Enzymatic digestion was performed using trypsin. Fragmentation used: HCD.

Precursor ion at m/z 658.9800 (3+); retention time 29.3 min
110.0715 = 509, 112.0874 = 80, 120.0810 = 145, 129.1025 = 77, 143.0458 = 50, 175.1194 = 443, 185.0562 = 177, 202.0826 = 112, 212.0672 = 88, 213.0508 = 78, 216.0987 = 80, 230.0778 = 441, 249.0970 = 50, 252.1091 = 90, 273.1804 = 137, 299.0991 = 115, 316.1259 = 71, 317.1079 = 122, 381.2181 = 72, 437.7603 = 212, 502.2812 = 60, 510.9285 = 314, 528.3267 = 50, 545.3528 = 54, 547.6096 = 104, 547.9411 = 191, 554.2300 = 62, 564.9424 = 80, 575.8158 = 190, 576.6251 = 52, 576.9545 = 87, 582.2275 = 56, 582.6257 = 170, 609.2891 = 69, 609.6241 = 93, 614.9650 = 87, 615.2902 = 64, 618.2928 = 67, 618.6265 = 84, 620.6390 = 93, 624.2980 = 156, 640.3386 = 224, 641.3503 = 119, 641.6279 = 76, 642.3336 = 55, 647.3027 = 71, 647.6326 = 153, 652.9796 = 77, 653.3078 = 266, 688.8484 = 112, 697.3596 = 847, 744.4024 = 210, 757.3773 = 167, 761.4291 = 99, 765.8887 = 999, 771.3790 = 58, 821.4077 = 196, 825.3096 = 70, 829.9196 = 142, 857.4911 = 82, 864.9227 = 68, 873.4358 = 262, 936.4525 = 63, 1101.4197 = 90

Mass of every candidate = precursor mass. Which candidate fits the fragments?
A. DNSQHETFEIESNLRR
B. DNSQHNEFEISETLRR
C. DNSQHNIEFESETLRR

(B)

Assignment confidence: 99%
Interpreted peaks:
ion	m/z
imm. H	110.0715
imm. R-NH3	112.0874
imm. F	120.0810
y1+	175.1194
a2+	202.0826
b2-H2O+	212.0672
b2-NH3+	213.0508
internal-SQ	216.0987
b2+	230.0778
internal-HN	252.1091
y4++	273.1804
b3-H2O+	299.0991
b3+	317.1079
y6++	381.2181
y7++	437.7603
y8++	502.2812
y4-NH3+	528.3267
y4+	545.3528
a5+	554.2300
y9++	575.8158
b5+	582.2275
y14+++	582.6257
y15+++	620.6390
y10++	640.3386
precursor-H2O+++	652.9796
precursor-NH3+++	653.3078
y11-NH3++	688.8484
y11++	697.3596
y6-NH3+	744.4024
y12-NH3++	757.3773
y6+	761.4291
y12++	765.8887
y13-NH3++	821.4077
b7+	825.3096
y13++	829.9196
y7-NH3+	857.4911
y14-NH3++	864.9227
y14++	873.4358
b9+	1101.4197